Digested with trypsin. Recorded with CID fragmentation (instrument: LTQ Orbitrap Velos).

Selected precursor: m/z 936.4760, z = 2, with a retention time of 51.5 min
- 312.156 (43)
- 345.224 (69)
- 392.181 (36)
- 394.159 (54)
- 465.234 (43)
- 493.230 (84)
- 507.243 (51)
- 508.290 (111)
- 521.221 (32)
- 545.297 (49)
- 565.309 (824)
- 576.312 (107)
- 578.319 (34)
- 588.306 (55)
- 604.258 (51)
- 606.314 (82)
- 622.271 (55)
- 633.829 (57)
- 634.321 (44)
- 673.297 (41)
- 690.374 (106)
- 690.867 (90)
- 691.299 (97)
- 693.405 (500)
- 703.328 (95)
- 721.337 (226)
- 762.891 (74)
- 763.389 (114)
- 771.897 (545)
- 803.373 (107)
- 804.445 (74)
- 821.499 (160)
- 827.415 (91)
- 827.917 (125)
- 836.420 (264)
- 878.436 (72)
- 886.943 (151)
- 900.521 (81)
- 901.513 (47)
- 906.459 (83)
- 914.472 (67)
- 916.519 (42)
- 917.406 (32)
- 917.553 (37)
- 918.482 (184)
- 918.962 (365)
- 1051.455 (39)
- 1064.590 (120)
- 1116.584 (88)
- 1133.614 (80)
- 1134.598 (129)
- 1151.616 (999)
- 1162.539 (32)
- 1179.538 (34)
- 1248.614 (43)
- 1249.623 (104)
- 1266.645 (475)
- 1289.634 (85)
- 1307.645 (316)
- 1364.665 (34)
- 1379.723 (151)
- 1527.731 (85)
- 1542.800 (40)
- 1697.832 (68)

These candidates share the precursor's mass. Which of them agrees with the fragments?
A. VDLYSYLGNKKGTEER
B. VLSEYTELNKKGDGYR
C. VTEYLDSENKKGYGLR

Chosen: C (VTEYLDSENKKGYGLR). A count of matched b and y ions gives 2 for A, 2 for B and 24 for C.

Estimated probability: 0.99
Explained peaks: y3 = 345.224, y4 = 508.290, y5 = 565.309, y6 = 693.405, y7 = 821.499, y9 = 1064.590, y10 = 1151.616, y10²⁺ = 576.312, y11 = 1266.645, y11²⁺ = 633.829, y12 = 1379.723, y12²⁺ = 690.374, y13 = 1542.800, y13²⁺ = 771.897, y14²⁺ = 836.420, y15²⁺ = 886.943, b4 = 493.230, b5 = 606.314, b6 = 721.337, b9 = 1051.455, b11 = 1307.645, b12 = 1364.665, b13 = 1527.731, b15 = 1697.832, y10-H2O = 1133.614, y10-NH3 = 1134.598, y11-NH3 = 1249.623, y13-H2O²⁺ = 762.891, y13-NH3²⁺ = 763.389, y14-H2O²⁺ = 827.415, y15-NH3²⁺ = 878.436, b3-H2O = 312.156, b5-H2O = 588.306, b6-H2O = 703.328, b11-H2O = 1289.634, a4 = 465.234, a5 = 578.319, internal-YLD = 392.181, internal-TEY = 394.159, internal-TEYL = 507.243, internal-EYLD = 521.221, y14-H2O²⁺ M+1 = 827.917